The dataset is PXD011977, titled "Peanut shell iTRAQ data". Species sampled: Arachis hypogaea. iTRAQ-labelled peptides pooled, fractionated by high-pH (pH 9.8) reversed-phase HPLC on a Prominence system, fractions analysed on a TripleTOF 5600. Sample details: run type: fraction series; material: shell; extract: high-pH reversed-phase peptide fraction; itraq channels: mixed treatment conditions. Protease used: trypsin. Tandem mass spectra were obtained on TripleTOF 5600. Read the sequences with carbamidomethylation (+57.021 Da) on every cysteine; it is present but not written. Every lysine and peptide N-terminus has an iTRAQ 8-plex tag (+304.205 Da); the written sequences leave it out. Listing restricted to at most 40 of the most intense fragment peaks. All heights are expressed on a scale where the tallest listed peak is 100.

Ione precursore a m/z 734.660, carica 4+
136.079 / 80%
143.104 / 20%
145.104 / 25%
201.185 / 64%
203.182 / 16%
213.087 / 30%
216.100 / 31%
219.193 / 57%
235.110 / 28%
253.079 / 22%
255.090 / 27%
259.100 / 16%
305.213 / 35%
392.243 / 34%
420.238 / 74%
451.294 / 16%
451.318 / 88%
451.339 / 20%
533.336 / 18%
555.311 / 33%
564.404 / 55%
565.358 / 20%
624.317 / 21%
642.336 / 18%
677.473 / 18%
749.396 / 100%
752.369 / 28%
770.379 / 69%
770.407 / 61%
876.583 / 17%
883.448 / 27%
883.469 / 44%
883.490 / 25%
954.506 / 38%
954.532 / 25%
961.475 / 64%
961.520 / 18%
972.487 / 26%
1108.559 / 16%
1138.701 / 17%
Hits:
1. SYSQLAEETGLTNVYVAQLLK (confidence 0.99)
Monoisotopic mass: 2934.6164 Da; Explained intensity: 31%; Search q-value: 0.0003; Protein: Cyanate hydratase (CYN, A0A445C853); Protein's organism: Arachis hypogaea; Stretches of unproven order: E7-V14, Y15-V16, A17-Q18
Annotation:
y1: 451.318
b4: 770.407
y2: 564.404
whole tag: 305.213
b1: 392.243
b2: 555.311
b5: 883.490
b6: 954.532
b3-18: 624.317
b3: 642.336
y3: 677.473
y5: 876.583
y7: 1138.701